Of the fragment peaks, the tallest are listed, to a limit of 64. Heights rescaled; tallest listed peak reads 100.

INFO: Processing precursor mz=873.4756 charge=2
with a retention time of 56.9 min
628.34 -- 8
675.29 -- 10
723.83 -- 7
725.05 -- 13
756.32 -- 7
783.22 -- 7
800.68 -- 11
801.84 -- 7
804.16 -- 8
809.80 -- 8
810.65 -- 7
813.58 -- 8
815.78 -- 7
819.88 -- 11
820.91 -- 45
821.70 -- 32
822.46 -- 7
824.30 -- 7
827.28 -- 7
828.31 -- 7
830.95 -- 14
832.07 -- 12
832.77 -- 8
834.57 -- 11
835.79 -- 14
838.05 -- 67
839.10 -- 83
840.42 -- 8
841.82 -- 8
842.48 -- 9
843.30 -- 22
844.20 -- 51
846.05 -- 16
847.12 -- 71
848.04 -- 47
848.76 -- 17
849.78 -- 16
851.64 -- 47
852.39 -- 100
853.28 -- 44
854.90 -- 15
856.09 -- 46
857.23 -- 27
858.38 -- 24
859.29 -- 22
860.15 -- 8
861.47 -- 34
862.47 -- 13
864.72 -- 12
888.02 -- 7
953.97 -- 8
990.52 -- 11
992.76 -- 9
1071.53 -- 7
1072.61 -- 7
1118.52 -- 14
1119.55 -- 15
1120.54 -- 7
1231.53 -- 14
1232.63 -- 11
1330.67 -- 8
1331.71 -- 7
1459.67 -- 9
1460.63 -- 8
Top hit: [Carbamidomethyl]-TKEVIQEWSLTNIK
Estimated probability: 30%
Close rivals: TK[Carbamidomethyl]EVIQEWSLTNIK [5%]; other [65%]
The fragments leave the site open.
Measured neutral mass: 1744.937 Da
Peak assignments, taking the likeliest candidate:
675.29  y6+
861.47  y7+
990.52  y8+
1118.52  y9+
1231.53  y10+
1330.67  y11+
1459.67  y12+
628.34  b5+
756.32  b6+
1071.53  b8+
864.72  prec-H2O++
862.47  y7+ iso1
1232.63  y10+ iso1
1331.71  y11+ iso1
1460.63  y12+ iso1

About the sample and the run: Digestion protease: trypsin. These are CID spectra. MS2 resolution: low (0.5 m/z tolerance).